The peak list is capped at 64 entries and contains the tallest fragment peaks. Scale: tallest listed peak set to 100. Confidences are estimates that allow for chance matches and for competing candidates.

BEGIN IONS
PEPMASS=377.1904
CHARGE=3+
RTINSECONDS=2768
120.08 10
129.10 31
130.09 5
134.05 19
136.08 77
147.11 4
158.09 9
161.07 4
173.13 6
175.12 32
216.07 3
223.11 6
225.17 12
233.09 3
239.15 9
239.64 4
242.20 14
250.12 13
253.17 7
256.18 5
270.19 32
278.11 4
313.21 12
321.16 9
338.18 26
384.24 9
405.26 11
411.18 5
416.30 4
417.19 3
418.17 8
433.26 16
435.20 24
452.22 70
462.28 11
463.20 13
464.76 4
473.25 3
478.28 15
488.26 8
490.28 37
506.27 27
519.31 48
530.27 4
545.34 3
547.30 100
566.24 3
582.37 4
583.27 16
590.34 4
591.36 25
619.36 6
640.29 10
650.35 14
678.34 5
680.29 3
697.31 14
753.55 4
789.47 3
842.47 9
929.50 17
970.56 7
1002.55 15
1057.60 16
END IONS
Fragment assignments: imm(Y) (136.08); y1-NH3 (158.09); y1 (175.12); a2 (242.20); internal NY-CO (250.12); b2-NH3 (253.17); b2 (270.19); internal NY (278.11); y2-NH3 (321.16); y2 (338.18); a3 (405.26); b3 (433.26); y3-NH3 (435.20); y3 (452.22); a4 (462.28); b4-NH3 (473.25); b4 (490.28); a5 (519.31); b5-NH3 (530.27); b5 (547.30); y4-NH3 (566.24); y4 (583.27); y5 (640.29); a6 (650.35); b6 (678.34); y6-NH3 (680.29); y6 (697.31)
Call: RLYGGMNYR, 0.99
Chemical formula: C49H76N16O13S
Explained intensity: 64%
Cleavages seen: 7 of 8
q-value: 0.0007
Protein match: Kelch-like protein 20 (KLHL20, Q9Y2M5)
Species: Homo sapiens
Stretches of unproven order: R1-L2

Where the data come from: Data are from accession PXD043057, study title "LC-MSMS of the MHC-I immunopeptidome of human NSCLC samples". The specimen is from Homo sapiens. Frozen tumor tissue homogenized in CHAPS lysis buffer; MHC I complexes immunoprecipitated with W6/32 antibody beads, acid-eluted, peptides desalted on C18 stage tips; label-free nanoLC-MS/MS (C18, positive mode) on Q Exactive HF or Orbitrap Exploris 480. Recorded for this sample: material: lung tumor tissue; clinical group: non-small cell lung carcinoma; extract: MHC class I immunoprecipitation (W6/32), eluted peptides. Peptides analyzed as is, no protease digest.